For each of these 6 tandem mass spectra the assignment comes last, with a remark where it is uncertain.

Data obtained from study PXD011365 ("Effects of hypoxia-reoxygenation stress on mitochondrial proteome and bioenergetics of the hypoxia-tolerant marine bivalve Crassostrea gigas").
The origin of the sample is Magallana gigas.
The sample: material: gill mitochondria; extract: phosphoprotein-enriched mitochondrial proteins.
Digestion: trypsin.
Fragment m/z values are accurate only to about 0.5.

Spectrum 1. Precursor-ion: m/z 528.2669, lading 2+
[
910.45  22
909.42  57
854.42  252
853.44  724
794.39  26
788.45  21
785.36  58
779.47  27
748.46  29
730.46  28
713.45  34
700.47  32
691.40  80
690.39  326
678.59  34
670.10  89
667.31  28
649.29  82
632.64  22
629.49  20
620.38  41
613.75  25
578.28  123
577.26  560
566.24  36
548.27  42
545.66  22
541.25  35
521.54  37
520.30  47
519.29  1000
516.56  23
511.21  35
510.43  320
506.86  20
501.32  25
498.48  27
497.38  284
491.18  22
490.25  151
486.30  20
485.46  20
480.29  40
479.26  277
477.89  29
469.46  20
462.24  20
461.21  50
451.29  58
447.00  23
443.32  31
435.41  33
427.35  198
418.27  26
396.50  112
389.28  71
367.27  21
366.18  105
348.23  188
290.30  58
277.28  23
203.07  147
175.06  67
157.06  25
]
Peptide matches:
1. TTYLSTVDR (strong)
Monoisotopic mass: 1054.5295 Da | Cleavages seen: 5 of 8
Ions assigned: 389.28: y3 | 490.25: y4 | 577.26: y5 | 690.39: y6 | 853.44: y7 | 427.35: y7²⁺ | 203.07: b2 | 366.18: b3 | 479.26: b4 | 566.24: b5 | 667.31: b6 | 348.23: b3-H2O | 461.21: b4-H2O | 548.27: b5-H2O | 649.29: b6-H2O | 748.46: b7-H2O | 451.29: a4 | 519.29: prec-H2O²⁺ | 367.27: b3 isotope | 480.29: b4 isotope | 491.18: y4 isotope | 578.28: y5 isotope | 691.40: y6 isotope | 854.42: y7 isotope

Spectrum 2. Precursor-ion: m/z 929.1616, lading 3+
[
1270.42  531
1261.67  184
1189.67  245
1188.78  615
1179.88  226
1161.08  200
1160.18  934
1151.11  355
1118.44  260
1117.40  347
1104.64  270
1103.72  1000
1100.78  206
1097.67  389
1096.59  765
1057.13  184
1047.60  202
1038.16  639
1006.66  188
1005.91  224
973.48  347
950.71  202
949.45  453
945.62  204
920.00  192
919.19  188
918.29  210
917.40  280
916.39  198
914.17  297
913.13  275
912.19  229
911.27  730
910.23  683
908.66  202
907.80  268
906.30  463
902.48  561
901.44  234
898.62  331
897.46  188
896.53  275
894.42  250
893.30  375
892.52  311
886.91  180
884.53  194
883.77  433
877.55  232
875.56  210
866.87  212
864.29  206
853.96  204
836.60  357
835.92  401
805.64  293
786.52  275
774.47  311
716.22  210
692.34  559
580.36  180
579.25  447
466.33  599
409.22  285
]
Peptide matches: no peptide assigned

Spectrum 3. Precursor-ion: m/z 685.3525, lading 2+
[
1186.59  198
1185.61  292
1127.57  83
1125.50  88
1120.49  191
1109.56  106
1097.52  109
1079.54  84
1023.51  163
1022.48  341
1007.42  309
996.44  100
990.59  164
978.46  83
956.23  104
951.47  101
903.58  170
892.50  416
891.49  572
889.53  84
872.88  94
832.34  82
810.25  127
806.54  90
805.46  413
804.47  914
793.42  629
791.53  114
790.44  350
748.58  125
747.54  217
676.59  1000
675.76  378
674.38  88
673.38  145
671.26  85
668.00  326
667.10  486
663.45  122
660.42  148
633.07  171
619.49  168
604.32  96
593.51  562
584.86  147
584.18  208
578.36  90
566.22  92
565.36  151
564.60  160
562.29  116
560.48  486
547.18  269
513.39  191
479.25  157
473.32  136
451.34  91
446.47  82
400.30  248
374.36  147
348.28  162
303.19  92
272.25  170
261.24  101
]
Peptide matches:
1. YGGTSVGSFIQPR isolated at M+1 (strong)
Monoisotopic mass: 1367.6834 Da | Cleavages seen: 8 of 12
Ions assigned: 272.25: y2 | 400.30: y3 | 513.39: y4 | 660.42: y5 | 747.54: y6 | 374.36: y6²⁺ | 804.47: y7 | 903.58: y8 | 990.59: y9 | 1097.52: b11 | 604.32: b7-H2O | 951.47: b10-H2O | 1079.54: b11-H2O | 675.76: prec-H2O²⁺ | 748.58: y6 isotope | 805.46: y7 isotope

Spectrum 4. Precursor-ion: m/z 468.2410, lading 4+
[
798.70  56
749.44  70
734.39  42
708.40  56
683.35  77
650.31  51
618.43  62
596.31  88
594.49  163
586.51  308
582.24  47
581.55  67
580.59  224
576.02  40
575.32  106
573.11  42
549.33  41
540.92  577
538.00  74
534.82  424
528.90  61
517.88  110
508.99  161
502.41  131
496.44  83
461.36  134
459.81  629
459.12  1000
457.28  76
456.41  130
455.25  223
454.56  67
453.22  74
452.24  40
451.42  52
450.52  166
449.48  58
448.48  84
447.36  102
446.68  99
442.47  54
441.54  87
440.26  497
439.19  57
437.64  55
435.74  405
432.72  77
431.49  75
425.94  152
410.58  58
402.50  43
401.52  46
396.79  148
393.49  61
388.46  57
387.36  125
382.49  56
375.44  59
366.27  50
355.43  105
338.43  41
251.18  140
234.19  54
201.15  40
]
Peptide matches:
1. LHDINDKITHSSAYQK (strong)
Monoisotopic mass: 1868.9381 Da | Cleavages seen: 7 of 15
Ions assigned: 596.31: y5 | 683.35: y6 | 517.88: y9²⁺ | 502.41: y13³⁺ | 540.92: y14³⁺ | 586.51: y15³⁺ | 251.18: b2 | 366.27: b3 | 708.40: b6 | 594.49: b10²⁺ | 396.79: b10³⁺ | 461.36: y8²⁺ or b4-H2O | 508.99: y9-H2O²⁺ or y4 | 575.32: b5-H2O or b15³⁺

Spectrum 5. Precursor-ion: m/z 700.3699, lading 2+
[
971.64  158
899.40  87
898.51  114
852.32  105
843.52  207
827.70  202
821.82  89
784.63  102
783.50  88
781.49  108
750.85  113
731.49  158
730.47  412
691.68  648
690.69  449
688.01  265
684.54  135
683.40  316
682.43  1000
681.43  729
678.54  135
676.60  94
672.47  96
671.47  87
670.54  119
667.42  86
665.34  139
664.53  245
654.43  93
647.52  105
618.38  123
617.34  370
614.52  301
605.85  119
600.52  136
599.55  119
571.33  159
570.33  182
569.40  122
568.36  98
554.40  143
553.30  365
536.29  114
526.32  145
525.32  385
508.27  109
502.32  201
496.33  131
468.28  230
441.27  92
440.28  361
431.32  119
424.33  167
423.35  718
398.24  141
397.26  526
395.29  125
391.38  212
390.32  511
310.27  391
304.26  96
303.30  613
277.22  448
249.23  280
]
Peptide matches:
1. TAAGQQILDAQQR (strong)
Monoisotopic mass: 1398.7215 Da | Cleavages seen: 8 of 12
Ions assigned: 303.30: y2 | 431.32: y3 | 502.32: y4 | 617.34: y5 | 730.47: y6 | 843.52: y7 | 971.64: y8 | 614.52: y11²⁺ | 670.54: b7 | 783.50: b8 | 898.51: b9 | 691.68: prec-H2O²⁺ | 618.38: y5 isotope | 731.49: y6 isotope

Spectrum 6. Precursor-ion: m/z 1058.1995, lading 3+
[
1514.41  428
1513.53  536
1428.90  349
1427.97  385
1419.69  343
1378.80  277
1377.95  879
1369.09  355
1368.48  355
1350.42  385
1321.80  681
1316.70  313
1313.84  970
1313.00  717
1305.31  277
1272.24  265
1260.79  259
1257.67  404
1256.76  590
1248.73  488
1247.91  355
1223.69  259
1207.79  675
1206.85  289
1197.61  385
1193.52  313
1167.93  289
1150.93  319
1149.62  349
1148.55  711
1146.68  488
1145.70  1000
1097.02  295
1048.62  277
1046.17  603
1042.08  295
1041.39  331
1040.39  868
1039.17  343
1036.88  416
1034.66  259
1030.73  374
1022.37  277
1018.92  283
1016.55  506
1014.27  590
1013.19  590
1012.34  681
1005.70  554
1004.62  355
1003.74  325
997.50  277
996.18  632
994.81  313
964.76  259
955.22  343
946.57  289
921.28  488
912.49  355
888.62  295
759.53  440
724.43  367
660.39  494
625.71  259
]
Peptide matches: no confident match